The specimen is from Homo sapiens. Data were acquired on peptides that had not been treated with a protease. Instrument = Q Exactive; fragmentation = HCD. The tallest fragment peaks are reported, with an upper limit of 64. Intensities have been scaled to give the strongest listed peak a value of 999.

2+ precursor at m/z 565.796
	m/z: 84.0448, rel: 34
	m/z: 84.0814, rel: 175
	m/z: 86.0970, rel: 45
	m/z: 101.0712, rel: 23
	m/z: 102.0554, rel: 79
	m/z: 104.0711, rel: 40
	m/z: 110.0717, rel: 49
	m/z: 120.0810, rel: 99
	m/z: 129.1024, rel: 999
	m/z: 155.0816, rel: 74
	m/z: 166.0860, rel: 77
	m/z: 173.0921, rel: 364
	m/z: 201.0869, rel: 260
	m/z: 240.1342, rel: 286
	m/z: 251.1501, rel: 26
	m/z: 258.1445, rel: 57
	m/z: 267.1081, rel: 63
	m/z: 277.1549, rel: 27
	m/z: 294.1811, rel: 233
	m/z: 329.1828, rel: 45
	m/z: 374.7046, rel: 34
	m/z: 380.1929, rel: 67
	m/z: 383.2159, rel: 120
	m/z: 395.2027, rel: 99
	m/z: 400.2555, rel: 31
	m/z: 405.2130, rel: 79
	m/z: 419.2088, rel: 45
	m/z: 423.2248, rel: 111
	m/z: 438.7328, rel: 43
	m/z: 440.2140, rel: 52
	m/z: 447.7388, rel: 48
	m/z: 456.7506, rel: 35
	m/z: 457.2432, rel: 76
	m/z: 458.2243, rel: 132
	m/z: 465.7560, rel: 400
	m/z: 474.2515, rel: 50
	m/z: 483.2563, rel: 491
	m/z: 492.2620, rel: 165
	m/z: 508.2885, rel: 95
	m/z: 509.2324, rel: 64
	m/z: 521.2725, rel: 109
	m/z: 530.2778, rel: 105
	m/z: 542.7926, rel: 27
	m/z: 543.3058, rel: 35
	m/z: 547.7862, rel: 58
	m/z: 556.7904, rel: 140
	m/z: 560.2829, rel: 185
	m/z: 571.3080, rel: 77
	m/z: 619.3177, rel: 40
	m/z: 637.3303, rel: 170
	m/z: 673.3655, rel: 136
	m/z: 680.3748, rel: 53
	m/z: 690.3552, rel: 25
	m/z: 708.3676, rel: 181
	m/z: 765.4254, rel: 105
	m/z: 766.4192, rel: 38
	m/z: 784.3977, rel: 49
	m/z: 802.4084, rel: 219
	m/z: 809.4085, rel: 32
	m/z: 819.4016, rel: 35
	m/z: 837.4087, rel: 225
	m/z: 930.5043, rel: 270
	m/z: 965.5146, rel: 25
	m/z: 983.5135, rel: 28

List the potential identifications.
AEKELHEKF
Match probability: 0.99

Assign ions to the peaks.
  84.0448 imm E-H2O
  84.0814 imm K-NH3
  86.0970 imm L/I
  102.0554 imm E
  110.0717 imm H
  120.0810 imm F
  166.0860 y1
  173.0921 a2
  201.0869 b2
  240.1342 int. EK-H2O
  251.1501 int. LH
  258.1445 int. EK
  267.1081 int. HE
  277.1549 y2-NH3
  294.1811 y2
  329.1828 b3
  380.1929 int. ELH
  395.2027 int. HEK
  405.2130 y3-H2O
  419.2088 b7++
  423.2248 y3
  440.2140 b4-H2O
  456.7506 y7-H2O++
  457.2432 y7-NH3++
  458.2243 b4
  465.7560 y7++
  474.2515 b8-H2O++
  483.2563 b8++
  508.2885 int. KELH
  509.2324 int. ELHE
  521.2725 y8-H2O++
  530.2778 y8++
  556.7904 parent-H2O++
  560.2829 y4
  571.3080 b5
  673.3655 y5
  680.3748 a6
  690.3552 b6-H2O
  708.3676 b6
  784.3977 y6-H2O
  802.4084 y6
  819.4016 b7-H2O
  837.4087 b7
  930.5043 y7

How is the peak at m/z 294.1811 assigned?
mz=294.1811; ion=y2; description=the last 2 residues (KF), charge 1+

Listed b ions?
b2, b3, b4, b5, b6, b7 and b8.